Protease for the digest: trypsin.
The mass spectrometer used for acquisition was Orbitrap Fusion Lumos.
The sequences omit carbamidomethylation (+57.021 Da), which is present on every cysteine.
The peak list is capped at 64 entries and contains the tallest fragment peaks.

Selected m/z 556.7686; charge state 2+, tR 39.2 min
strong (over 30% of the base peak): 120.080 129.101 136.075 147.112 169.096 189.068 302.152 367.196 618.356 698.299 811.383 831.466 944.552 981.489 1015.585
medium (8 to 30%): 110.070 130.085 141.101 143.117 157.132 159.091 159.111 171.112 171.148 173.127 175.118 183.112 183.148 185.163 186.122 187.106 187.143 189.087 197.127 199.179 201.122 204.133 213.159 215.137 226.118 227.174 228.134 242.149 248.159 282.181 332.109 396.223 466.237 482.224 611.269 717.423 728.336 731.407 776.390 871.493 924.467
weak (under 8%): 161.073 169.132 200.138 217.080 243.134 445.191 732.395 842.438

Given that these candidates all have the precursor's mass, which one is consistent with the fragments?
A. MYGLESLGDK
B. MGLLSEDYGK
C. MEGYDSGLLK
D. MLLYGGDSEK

Answer B: MGLLSEDYGK.

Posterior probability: 99%
Fragment annotation: 129.101 (y1-H2O); 130.085 (y1-NH3); 136.075 (immonium Y); 143.117 (int. GL-CO); 147.112 (y1); 161.073 (a2); 171.112 (int. GL); 173.127 (int. LS-CO); 183.112 (int. LS-H2O); 186.122 (y2-H2O); 187.106 (y2-NH3); 189.068 (b2); 189.087 (int. SE-CO); 199.179 (int. LL-CO); 201.122 (int. LS); 204.133 (y2); 217.080 (int. SE); 227.174 (int. LL); 302.152 (b3); 332.109 (int. SED); 367.196 (y3); 445.191 (int. LSED); 482.224 (y4); 611.269 (y5); 698.299 (y6); 728.336 (b7-H2O); 811.383 (y7); 924.467 (y8); 981.489 (y9)